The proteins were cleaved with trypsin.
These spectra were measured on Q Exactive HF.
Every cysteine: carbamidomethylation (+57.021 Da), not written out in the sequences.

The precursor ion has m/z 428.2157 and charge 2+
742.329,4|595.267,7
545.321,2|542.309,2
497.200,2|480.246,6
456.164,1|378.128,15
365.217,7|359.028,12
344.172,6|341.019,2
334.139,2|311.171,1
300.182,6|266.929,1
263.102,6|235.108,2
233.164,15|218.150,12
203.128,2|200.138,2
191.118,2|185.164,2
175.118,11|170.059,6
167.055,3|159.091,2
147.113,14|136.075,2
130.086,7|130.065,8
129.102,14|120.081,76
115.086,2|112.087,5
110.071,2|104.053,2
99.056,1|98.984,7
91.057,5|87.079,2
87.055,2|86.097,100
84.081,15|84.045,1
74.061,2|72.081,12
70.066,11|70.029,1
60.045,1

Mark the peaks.
Imm-K-NH3: 84.081
Imm-L/I: 86.097
Imm-F: 120.081
y1-H2O+: 129.102
y1-NH3+: 130.086
y1+: 147.113
y2-H2O+: 200.138
y2+: 218.150
a2+: 233.164
internal FD-CO: 235.108
internal FD: 263.102
internal DFA: 334.139
y3+: 365.217
internal FDD: 378.128
y4+: 480.246
y5+: 595.267
y6+: 742.329

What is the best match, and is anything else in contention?
#1 LFDDFAK: 0.99